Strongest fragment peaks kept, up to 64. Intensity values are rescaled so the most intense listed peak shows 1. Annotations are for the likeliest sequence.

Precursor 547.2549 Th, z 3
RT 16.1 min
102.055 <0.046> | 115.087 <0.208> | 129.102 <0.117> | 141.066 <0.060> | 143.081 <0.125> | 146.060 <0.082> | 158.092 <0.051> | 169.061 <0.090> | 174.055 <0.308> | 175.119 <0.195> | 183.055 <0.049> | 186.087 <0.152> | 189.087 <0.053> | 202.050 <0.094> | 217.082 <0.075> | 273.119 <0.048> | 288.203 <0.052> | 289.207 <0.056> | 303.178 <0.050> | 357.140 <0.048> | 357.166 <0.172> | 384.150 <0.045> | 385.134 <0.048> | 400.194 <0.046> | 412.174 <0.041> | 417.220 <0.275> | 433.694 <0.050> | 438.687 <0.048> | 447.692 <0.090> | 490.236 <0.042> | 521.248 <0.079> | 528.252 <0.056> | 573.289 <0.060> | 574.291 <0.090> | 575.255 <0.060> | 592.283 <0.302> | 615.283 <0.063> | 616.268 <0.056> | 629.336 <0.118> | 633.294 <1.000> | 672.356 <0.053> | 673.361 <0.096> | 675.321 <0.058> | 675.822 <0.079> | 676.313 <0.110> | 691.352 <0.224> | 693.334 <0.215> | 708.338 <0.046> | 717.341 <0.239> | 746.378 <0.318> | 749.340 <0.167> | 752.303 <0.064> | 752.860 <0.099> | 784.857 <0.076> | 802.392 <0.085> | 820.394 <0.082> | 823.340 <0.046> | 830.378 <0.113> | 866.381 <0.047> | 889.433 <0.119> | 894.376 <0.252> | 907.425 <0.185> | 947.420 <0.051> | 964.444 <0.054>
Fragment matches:
ion	m/z
y5	633.294
y6	746.378
y3	417.220
b7	894.376
y11-CH4SO(2+)	717.341
a2	115.087
y1	175.119
y11(2+)	749.340
b2	143.081
b7-CH4SO	830.378
b6	676.313
y12-CH4SO(2+)	752.860
b7(2+)	447.692
y10(2+)	675.822
y12(2+)	784.857
SE internal	217.082
y5-H2O	615.283
b5	575.255
y4-H2O	528.252
y5-NH3	616.268
y7	964.444
SE-CO internal	189.087
y7-NH3	947.420
y1-NH3	158.092
y2	303.178
b7-H2O(2+)	438.687
a7	866.381
y3-NH3	400.194
imm(E)	102.055
Putative peptide: AAM[Oxidation]RETW[Dioxidation]LSENQR (probable)
Mods: oxidation on M3 and dioxidation on W7; Calculated mass: 1638.7420 Da; Error: +0.5 ppm; Explained intensity: 54%; Bonds covered: 10 of 12; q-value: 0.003; Neutral mass: 1638.743 Da; Residues the ladder does not order: R4-E5, S9-E10

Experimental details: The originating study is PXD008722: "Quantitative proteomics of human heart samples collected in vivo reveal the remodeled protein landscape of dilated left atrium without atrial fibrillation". The biological material was derived from Homo sapiens. Recorded for this sample: material: right atrium biopsy; clinical group: mitral valve regurgitation; fraction: 8. Cleaved with trypsin. Data were collected with HCD fragmentation on Q Exactive.